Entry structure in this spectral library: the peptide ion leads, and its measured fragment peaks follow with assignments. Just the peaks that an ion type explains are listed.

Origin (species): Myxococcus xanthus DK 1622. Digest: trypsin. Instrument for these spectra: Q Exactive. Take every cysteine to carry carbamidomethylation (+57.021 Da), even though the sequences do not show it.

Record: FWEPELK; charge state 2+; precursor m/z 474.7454
  (70.066,134) [immonium P]
  (84.045,37) [immonium E-18]
  (84.082,89) [immonium K-17]
  (86.097,349) [immonium L/I]
  (102.055,80) [immonium E]
  (120.081,1000) [immonium F]
  (129.102,144) [y1-18]
  (130.086,71) [y1-17]
  (147.113,132) [y1]
  (159.092,169) [immonium W]
  (199.108,23) [int. EP-28]
  (209.091,28) [int. EP-18]
  (227.103,109) [int. EP]
  (242.186,22) [y2-18]
  (243.134,17) [int. EL]
  (260.197,192) [y2]
  (306.160,227) [a2]
  (316.129,33) [int. WE]
  (334.155,108) [b2]
  (340.187,62) [int. PEL]
  (371.228,37) [y3-18]
  (392.697,28) [y6-17(2+)]
  (486.293,258) [y4]
  (597.324,169) [y5-18]
  (615.335,97) [y5]
  (801.412,58) [y6]
How sure: high

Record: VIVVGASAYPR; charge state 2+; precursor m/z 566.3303
  (86.097,719) [immonium L/I]
  (112.087,24) [immonium R-17]
  (129.102,61) [int. VG-28]
  (136.076,51) [immonium Y]
  (157.097,23) [int. VG]
  (171.149,235) [int. VV-28]
  (175.119,102) [y1]
  (185.165,872) [a2]
  (199.144,86) [int. VV]
  (213.160,1000) [b2]
  (228.134,20) [int. VGA]
  (255.145,120) [y2-17]
  (256.166,77) [int. VVG]
  (272.172,80) [y2]
  (287.135,16) [int. GASA]
  (312.228,277) [b3]
  (327.203,23) [int. VVGA]
  (369.250,18) [int. IVVG]
  (418.210,23) [y3-17]
  (435.235,39) [y3]
  (506.272,61) [y4]
  (593.305,113) [y5]
  (664.341,105) [y6]
  (703.358,17) [y7-18]
  (721.363,714) [y7]
  (820.432,454) [y8]
  (919.499,465) [y9]
How sure: high

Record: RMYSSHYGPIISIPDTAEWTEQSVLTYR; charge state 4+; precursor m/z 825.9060
  (231.096,110) [int. TE]
  (265.118,542) [int. TY]
  (296.124,273) [int. PDT-18]
  (314.134,302) [int. PDT]
  (338.182,377) [y2]
  (439.230,557) [y3]
  (491.714,108) [b8(2+)]
  (514.214,371) [int. PDTAE]
  (552.315,794) [y4]
  (596.785,301) [b10(2+)]
  (597.287,319) [b10(2+) M+1]
  (651.386,323) [y5]
  (653.326,388) [b11(2+)]
  (687.836,1000) [b12-18(2+)]
  (696.837,382) [b12(2+)]
  (738.416,763) [y6]
  (744.377,788) [b13-18(2+)]
  (753.382,380) [b13(2+)]
  (762.336,212) [b6]
  (859.414,191) [b15(2+)]
  (866.474,615) [y7]
  (900.945,113) [b16-18(2+)]
  (925.412,210) [b7]
  (945.481,192) [b17(2+)]
  (982.424,109) [b8]
  (995.517,765) [y8]
  (1009.985,681) [b18(2+)]
  (1078.546,105) [y9-18]
  (1096.562,681) [y9]
  (1282.635,384) [y10]
  (1305.627,202) [b11]
  (1505.764,584) [b13]
How sure: high